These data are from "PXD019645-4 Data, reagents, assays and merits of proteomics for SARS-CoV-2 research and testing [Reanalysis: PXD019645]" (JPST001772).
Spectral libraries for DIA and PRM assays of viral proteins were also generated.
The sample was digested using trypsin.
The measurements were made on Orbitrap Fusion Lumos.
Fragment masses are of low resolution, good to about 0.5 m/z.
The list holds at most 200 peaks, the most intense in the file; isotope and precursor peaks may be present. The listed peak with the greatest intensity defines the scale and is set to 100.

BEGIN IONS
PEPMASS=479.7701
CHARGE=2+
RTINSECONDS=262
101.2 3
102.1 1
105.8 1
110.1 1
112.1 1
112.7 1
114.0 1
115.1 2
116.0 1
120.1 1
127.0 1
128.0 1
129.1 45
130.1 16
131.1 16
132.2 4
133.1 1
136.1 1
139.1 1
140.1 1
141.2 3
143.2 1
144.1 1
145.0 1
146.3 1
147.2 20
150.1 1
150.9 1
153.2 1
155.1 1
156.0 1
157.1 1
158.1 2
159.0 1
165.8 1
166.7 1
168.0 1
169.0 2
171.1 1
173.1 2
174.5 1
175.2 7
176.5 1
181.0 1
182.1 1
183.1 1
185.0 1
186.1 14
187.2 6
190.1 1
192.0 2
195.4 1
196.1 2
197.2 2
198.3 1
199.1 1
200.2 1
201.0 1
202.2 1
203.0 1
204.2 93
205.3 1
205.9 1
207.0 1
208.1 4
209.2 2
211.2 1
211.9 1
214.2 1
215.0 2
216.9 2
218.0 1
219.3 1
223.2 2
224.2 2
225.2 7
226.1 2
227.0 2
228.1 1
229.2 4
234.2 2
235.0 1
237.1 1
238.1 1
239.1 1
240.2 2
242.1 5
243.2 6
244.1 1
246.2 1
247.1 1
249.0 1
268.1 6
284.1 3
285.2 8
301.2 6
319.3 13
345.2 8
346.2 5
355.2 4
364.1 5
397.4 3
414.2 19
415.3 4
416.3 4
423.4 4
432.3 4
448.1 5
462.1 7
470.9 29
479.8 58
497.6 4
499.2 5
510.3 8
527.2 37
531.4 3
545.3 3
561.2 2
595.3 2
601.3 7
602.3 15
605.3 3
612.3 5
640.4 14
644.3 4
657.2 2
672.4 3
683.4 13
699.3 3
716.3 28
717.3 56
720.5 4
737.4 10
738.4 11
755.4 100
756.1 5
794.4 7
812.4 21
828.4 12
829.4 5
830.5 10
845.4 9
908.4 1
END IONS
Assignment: QRLEIDGK
Est. probability: 98%
Elemental formula: C40H71N13O14 | Monoisotopic mass: 957.5243 Da | Precursor error: +1.4 ppm | Explained intensity: 52% | Cleavages seen: 7 of 7 | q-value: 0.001 | Neutral mass: 957.526 Da
Assignments: 101.2 -> a1, 129.1 -> y1-H2O, 147.2 -> y1, 186.1 -> y2-H2O, 204.2 -> y2, 268.1 -> b2-NH3, 285.2 -> b2, 301.2 -> y3-H2O, 319.3 -> y3, 414.2 -> y4-H2O, 432.3 -> y4, 470.9 -> precursor-H2O++, 510.3 -> b4-NH3, 527.2 -> b4, 561.2 -> y5, 640.4 -> b5, 737.4 -> b6-H2O, 738.4 -> b6-NH3, 755.4 -> b6, 794.4 -> b7-H2O, 812.4 -> b7, 830.5 -> y7